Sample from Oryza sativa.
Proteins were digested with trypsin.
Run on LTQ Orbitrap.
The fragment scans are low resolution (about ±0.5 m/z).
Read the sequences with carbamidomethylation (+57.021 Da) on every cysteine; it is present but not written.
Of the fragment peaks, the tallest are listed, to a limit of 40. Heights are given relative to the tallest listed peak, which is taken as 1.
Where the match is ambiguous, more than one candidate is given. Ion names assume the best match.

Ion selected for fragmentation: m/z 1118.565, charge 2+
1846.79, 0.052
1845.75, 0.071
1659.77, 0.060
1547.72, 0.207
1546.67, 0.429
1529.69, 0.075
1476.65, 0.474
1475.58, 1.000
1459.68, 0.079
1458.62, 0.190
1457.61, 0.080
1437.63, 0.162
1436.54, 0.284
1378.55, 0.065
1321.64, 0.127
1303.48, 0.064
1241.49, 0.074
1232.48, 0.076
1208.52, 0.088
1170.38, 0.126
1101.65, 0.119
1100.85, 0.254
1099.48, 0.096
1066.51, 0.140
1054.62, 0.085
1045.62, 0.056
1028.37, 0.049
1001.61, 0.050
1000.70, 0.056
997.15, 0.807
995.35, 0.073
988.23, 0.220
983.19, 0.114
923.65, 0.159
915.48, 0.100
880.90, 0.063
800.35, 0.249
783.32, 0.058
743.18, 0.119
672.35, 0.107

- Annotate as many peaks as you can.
  800.35 [y7] | 915.48 [y8 +D] | 1028.37 [y9 +I] | 1099.48 [y10 +A] | 1170.38 [y11 +A] | 1241.49 [y12 +A] | 1378.55 [y13 +H] | 1475.58 [y14 +P] | 1546.67 [y15 +A] | 1659.77 [y16 +I] | 880.90 [y17²⁺ +T] | 995.35 [b9] | 1066.51 [b10 +A] | 1208.52 [b12 +AA] | 1321.64 [b13 +I] | 1436.54 [b14 +D] | 1845.75 [b18] | 923.65 [b18²⁺] | 997.15 [b19²⁺ +F] | 783.32 [y7-NH3] | 1457.61 [y14-H2O] | 1458.62 [y14-NH3] | 1529.69 [y15-NH3] | 672.35 [b6-H2O] | 743.18 [b7-H2O] | 1303.48 [b13-H2O] | 1437.63 [b14 iso1] | 1459.68 [y14-NH3 iso1] | 1476.65 [y14 iso1] | 1547.72 [y15 iso1] | 1846.79 [b18 iso1]

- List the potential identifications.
  FAQETIAPHAAAIDASNHFPK
Confidence: firm, 99%
Alternative assignments: none close

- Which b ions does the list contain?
  b9, b10, b12, b13, b14, b18 and b19.

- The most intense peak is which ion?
  m/z 1475.58 = y14; the last 14 residues (PHAAAIDASNHFPK), charge 1+.

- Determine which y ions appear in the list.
  y7, y8, y9, y10, y11, y12, y13, y14, y15, y16 and y17.

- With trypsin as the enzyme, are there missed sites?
  Missed sites: 0.